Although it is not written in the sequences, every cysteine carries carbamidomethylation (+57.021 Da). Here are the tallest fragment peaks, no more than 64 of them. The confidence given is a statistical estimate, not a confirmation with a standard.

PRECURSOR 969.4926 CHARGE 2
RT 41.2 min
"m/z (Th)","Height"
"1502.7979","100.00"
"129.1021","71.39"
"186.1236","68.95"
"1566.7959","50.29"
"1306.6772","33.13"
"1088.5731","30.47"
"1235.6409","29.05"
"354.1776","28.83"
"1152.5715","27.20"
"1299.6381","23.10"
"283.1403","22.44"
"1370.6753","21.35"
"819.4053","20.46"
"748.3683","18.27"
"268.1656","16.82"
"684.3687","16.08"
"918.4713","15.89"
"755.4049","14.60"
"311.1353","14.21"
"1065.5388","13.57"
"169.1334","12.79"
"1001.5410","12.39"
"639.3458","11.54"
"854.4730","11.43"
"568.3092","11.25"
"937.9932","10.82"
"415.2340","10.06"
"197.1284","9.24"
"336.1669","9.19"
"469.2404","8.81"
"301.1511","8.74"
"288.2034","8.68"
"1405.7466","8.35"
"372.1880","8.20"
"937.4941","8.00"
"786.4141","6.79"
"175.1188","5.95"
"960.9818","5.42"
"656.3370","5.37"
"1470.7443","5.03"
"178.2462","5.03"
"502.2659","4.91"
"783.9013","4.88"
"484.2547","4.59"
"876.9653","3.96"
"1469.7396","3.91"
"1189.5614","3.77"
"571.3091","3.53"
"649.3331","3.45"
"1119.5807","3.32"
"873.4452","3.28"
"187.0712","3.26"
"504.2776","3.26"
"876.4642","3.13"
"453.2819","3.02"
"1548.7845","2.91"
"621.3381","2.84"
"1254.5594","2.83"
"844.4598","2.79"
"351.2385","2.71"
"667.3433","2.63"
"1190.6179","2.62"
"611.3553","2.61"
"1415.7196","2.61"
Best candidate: ADGKPVAFSFVAPM[Oxidation]SELR (99%)
Modifications: oxidation on M14; Chemical formula: C87H136N22O26S; Theoretical neutral mass: 1936.9717 Da; Precursor mass error: -0.5 ppm; Intensity explained: 73%; Bonds covered: 13 of 17; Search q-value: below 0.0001; Protein: Large ribosomal subunit protein bL25 (rplY, A0A2M8TU77); Residues the ladder does not order: A1-D2, G3-K4, P13-M14, S15-E16
Peaks accounted for: y14-CH4SO 1502.7979, y14 1566.7959, y12-CH4SO 1306.6772, y10-CH4SO 1088.5731, y11-CH4SO 1235.6409, b4-H2O 354.1776, y10 1152.5715, y11 1299.6381, y12 1370.6753, y7 819.4053, y6 748.3683, internal PVA 268.1656, y6-CH4SO 684.3687, y8 918.4713, y7-CH4SO 755.4049, y9 1065.5388, y9-CH4SO 1001.5410, b7 639.3458, y8-CH4SO 854.4730, b6 568.3092, p-CH4SO 2+ isotope 937.9932, internal PVAF 415.2340, b5 469.2404, internal DGK 301.1511, y2 288.2034, y13-CH4SO 1405.7466, b4 372.1880, p-CH4SO 2+ 937.4941, b8 786.4141, y1 175.1188, p-NH3 2+ 960.9818, y13 isotope 1470.7443, internal PVAFS 502.2659, y14 2+ 783.9013, y16 2+ isotope 876.9653, y13 1469.7396, internal PVAFSF 649.3331, b11 1119.5807, b9 873.4452, b2 187.0712, y4 504.2776, y16 2+ 876.4642, y14-H2O 1548.7845, b7-H2O 621.3381, y16-CH4SO 2+ 844.4598, b12 1190.6179, a7 611.3553

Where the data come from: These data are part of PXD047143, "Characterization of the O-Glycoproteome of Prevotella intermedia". Biological source: Prevotella intermedia ATCC 25611 = DSM 20706. Recorded for this sample: strain: ATCC 25611. Proteolysis was carried out with trypsin. Mass spectrometer used: Orbitrap Fusion Lumos.